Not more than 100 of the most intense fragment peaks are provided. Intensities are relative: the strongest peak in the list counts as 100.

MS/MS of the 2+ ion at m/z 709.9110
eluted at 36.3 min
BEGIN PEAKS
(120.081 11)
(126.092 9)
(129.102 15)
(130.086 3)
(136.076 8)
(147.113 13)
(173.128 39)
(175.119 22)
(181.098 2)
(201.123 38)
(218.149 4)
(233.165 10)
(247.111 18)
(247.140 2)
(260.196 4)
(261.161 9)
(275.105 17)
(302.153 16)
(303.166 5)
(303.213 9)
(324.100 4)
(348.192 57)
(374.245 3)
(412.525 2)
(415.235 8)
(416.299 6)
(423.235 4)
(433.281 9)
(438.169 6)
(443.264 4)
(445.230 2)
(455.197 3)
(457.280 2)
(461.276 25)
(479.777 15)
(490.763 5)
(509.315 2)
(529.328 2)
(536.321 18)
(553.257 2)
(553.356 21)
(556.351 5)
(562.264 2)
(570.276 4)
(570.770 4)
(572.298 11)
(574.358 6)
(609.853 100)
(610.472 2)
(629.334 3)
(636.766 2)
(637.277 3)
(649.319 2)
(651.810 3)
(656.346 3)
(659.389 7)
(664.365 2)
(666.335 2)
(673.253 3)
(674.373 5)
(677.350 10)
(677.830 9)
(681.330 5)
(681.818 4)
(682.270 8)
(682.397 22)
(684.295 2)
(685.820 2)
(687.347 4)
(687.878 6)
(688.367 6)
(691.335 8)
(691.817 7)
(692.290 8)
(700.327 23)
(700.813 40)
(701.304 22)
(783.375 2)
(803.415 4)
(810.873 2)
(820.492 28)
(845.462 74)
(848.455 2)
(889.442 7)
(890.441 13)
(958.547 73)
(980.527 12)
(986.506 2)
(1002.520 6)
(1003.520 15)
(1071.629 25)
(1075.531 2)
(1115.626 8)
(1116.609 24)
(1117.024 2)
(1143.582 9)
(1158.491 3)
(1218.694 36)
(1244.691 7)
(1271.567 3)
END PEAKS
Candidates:
#1 TVFILYEHLKR (very strong, 99%)
Modifications: none
Molecular formula: C68H107N17O16
Calculated monoisotopic mass: 1417.8082 Da
Precursor mass error: -0.5 ppm
Cleavages seen: 10 of 10
Observed mass: 1417.807 Da
Stretches of unproven order: none
Peak assignments:
175.119  y1+
303.213  y2+
416.299  y3+
553.356  y4+
682.397  y5+
845.462  y6+
423.235  y6++
958.547  y7+
479.777  y7++
1071.629  y8+
536.321  y8++
1218.694  y9+
609.853  y9++
659.389  y10++
201.123  b2+
348.192  b3+
461.276  b4+
574.358  b5+
1003.520  b8+
1116.609  b9+
443.264  b4-H2O+
556.351  b5-H2O+
848.455  b7-H2O+
173.128  a2+
433.281  a4+
233.165  internal FI-CO
261.161  internal FI
374.245  internal FIL
120.081  F immonium
136.076  Y immonium

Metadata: Conditions of this sample: run type: standard. These are HCD spectra. Origin: chemical peptide synthesis.